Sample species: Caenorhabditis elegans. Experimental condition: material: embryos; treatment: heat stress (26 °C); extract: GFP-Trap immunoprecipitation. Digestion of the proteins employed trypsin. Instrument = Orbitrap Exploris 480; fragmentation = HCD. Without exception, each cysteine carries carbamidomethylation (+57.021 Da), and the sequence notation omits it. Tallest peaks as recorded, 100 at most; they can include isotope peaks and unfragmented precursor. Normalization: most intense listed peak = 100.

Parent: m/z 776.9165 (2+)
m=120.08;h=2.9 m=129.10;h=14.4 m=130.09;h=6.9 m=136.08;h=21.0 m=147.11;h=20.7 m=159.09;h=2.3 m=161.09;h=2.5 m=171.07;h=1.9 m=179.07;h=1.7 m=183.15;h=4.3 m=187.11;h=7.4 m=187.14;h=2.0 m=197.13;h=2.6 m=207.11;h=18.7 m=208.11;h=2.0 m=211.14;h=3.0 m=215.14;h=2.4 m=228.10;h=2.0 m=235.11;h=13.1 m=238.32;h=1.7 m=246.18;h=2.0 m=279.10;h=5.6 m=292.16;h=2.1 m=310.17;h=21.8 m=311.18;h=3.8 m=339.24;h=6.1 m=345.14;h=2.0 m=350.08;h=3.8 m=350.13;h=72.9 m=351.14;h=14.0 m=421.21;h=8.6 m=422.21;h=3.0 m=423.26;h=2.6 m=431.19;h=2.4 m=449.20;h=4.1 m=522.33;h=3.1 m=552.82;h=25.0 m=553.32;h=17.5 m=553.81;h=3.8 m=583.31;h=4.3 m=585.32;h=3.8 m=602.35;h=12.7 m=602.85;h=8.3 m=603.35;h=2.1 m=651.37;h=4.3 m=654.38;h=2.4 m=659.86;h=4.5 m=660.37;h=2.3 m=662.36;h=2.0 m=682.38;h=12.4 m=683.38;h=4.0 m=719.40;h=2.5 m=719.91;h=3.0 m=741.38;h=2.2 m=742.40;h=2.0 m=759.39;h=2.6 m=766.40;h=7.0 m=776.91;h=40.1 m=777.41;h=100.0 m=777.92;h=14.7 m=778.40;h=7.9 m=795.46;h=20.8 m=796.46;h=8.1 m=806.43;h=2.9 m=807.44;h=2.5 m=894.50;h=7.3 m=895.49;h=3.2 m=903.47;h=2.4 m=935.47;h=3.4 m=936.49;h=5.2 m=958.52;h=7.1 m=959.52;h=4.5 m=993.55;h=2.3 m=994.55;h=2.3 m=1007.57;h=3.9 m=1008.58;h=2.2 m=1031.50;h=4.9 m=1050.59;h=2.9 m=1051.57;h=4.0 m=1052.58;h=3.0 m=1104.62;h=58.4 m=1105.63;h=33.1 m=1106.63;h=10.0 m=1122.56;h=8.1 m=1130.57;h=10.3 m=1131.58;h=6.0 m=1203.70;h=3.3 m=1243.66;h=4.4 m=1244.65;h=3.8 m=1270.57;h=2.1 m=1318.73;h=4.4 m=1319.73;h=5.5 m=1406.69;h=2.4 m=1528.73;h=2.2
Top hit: AYDVPLKDEVIYK
Confidence in the match: very high
Chemical formula: C73H113N15O22; Mass error: -0.0 ppm; Intensity explained: 68%; Observed mass: 1551.818 Da; Order not shown by the fragments: none
Interpreted peaks: 147.11: y(1) | 310.17: y(2) | 423.26: y(3) | 522.33: y(4) | 651.37: y(5) | 766.40: y(6) | 894.50: y(7) | 1007.57: y(8) | 1104.62: y(9) | 552.82: y(9)^2+ | 1203.70: y(10) | 602.35: y(10)^2+ | 1318.73: y(11) | 659.86: y(11)^2+ | 741.38: y(12)^2+ | 235.11: b(2) | 350.13: b(3) | 449.20: b(4) | 1031.50: b(9) | 1130.57: b(10) | 1243.66: b(11) | 129.10: y(1)-H2O | 130.09: y(1)-NH3 | 292.16: y(2)-H2O | 431.19: b(4)-H2O | 207.11: a(2) | 421.21: a(4) | 776.91: prec^2+ | 183.15: int PL-CO | 197.13: int VP | 211.14: int PL | 279.10: int YD | 339.24: int PLK | 583.31: int PLKDE | 682.38: int PLKDEV | 136.08: Y immonium | 208.11: a(2) iso1 | 311.18: y(2) iso1 | 351.14: b(3) iso1 | 422.21: a(4) iso1 | 553.32: y(9)^2+ iso1 | 553.81: y(9)^2+ iso2 | 602.85: y(10)^2+ iso1 | 603.35: y(10)^2+ iso2 | 660.37: y(11)^2+ iso1 | 683.38: int PLKDEV iso1 | 895.49: y(7) iso1 | 1008.58: y(8) iso1 | 1105.63: y(9) iso1 | 1106.63: y(9) iso2 | 1131.58: b(10) iso1 | 1319.73: y(11) iso1